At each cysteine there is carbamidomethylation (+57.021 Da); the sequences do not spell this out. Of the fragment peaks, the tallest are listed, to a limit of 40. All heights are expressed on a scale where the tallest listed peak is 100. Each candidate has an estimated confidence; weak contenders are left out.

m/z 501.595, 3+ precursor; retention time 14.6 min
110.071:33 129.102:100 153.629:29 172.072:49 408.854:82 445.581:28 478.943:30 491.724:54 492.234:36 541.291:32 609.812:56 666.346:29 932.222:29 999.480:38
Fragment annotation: y9++ (541.291), y10++ +H (609.812), y11++ +I (666.346), b2 +GN (172.072), y1-H2O (129.102), immonium H (110.071)
Proposed sequence: GNIHTGRFDETKK - 90%
PTMs: none | Elemental formula: C64H103N21O21 | Calculated monoisotopic mass: 1501.7637 Da | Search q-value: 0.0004 | Organism: Bacillus atrophaeus | Precursor neutral mass: 1501.763 Da | Stretches of unproven order: G1-N2, T5-K13

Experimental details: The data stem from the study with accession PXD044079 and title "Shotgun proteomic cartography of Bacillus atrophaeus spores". Sample from Bacillus atrophaeus ATCC 9372. Conditions of this sample: strain: ATCC 9372; material: spores; extract: SDS-PAGE single band, trypsin digest. Protein digestion was performed with trypsin. These spectra were measured on Q Exactive HF.